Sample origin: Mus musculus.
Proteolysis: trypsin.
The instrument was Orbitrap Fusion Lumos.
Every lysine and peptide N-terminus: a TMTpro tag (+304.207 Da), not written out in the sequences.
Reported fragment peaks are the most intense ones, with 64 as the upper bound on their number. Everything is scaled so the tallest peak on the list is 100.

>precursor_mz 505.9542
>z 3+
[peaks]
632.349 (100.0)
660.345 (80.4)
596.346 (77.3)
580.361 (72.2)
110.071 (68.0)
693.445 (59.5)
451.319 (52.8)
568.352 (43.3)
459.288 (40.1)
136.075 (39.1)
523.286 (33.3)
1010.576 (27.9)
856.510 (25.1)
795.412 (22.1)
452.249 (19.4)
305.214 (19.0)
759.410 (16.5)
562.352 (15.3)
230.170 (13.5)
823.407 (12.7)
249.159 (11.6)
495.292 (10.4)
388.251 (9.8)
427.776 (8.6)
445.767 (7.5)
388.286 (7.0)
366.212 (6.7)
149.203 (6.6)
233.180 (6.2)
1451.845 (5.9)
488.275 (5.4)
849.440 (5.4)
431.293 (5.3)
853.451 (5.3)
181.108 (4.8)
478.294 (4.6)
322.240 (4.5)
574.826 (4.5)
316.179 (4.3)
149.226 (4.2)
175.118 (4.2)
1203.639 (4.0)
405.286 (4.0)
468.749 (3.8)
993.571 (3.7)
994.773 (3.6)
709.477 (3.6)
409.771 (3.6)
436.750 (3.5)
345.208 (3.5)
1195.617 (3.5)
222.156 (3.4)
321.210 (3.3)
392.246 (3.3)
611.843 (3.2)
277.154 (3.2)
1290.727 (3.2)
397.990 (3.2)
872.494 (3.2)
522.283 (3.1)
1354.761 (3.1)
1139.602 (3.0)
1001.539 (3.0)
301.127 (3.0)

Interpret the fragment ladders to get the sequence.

Neutral mass 1514.841 Da (precursor m/z 505.9542, 3+).

Starting from water plus a proton (19.018), the y series reads from the C-terminus:
y1 451.319: +432.301 = K(+304.21)
y2 580.361: +129.042 = E
y3 693.445: +113.084 = L/I
y4 856.510: +163.065 = Y
y5 993.571: +137.061 = H
Last y ion to MH+: 522.28 = tentatively A + M(+15.99), or M + S, after taking off the terminal +304.21, order unknown

The b-ion series, read from the N-terminus, with a start of 1.007 (one proton):
b1 452.249: +451.242 = M(+15.99) with the terminal +304.21
b2 523.286: +71.037 = A
b3 660.345: +137.059 = H
b4 823.407: +163.062 = Y
How far from the last b ion to MH+ minus water? 674.43 = a gap, not read here

Record: peptide M(ox)AHYLEK, matched; mass 1514.841 Da, calculated. The mass differences alone cannot distinguish L from I.

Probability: 99%
Fragment assignments:
mz,ion
110.071,imm. H
136.075,imm. Y
249.159,YL-CO internal
277.154,YL internal
301.127,HY internal
305.214,intact tag
451.319,y1
452.249,b1
459.288,b2-CH4SO
468.749,b5 2+
495.292,a2
523.286,b2
562.352,y2-H2O
580.361,y2
596.346,b3-CH4SO
632.349,a3
660.345,b3
693.445,y3
759.410,b4-CH4SO
795.412,a4
823.407,b4
856.510,y4
872.494,b5-CH4SO
993.571,y5
1001.539,b6-CH4SO